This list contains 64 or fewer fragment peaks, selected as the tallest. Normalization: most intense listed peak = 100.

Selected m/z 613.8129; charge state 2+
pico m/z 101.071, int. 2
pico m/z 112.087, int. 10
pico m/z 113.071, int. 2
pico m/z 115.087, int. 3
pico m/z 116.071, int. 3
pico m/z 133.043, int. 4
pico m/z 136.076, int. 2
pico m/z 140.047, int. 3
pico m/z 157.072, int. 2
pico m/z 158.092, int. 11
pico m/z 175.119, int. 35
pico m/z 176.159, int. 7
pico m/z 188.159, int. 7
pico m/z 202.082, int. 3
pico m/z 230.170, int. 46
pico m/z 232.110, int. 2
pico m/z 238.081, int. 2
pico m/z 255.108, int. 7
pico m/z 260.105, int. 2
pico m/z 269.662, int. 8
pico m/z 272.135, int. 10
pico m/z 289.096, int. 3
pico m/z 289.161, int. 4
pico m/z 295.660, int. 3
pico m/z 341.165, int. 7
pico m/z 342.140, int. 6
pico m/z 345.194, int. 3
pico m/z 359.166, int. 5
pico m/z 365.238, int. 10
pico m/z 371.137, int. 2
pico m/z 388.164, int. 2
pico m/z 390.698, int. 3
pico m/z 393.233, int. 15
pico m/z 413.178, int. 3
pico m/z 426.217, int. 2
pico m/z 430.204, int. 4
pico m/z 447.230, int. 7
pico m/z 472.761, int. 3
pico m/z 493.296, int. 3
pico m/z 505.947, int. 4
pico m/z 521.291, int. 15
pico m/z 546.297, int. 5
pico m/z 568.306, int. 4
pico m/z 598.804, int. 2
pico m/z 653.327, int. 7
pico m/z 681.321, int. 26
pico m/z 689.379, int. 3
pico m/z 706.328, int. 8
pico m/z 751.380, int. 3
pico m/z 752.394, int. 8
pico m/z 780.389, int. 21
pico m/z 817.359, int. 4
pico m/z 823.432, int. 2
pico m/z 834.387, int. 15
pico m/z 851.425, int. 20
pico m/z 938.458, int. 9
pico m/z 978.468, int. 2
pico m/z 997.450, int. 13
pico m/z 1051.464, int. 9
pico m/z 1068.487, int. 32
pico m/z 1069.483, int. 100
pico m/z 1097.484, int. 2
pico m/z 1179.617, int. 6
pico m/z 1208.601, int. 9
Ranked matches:
  (tmt)-YQC(cam)VASNR	0.99
PTMs: a TMT 6/10/11-plex tag on the N-terminus and carbamidomethylation on C3
Molecular formula: C48[13C]4H84N15[15N]O16S
Monoisotopic mass: 1225.6076 Da
Precursor error: +2.9 ppm
Matched intensity: 55%
Cleavages seen: 7 of 7
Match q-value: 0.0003
Protein: Ig-like domain-containing protein (NEMVEDRAFT_v1g47055, A7SVX0)
Protein positions: 62-69
Organism: Nematostella vectensis
Peaks accounted for: 175.12 y1; 289.16 y2; 447.23 y4; 546.30 y5; 706.33 y6; 834.39 y7; 393.23 b1; 521.29 b2; 681.32 b3; 780.39 b4; 851.43 b5; 938.46 b6; 158.09 y1-NH3; 272.14 y2-NH3; 359.17 y3-NH3; 430.20 y4-NH3; 817.36 y7-NH3; 365.24 a1; 493.30 a2; 653.33 a3; 752.39 a4; 823.43 a5; 202.08 internal-SN; 232.11 internal-C(cam)V-CO; 260.11 internal-C(cam)V; 289.10 internal-QC(cam); 388.16 internal-QC(cam)V; 101.07 Q immonium; 112.09 R-NH3 immonium; 133.04 C(cam) immonium; 136.08 Y immonium; 230.17 cleaved tag

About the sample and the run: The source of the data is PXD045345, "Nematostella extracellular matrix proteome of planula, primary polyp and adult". Organism(s): Nematostella vectensis. Sample details: material: decellularized mesoglea (extracellular matrix). Protease: trypsin. The instrument used was Q Exactive.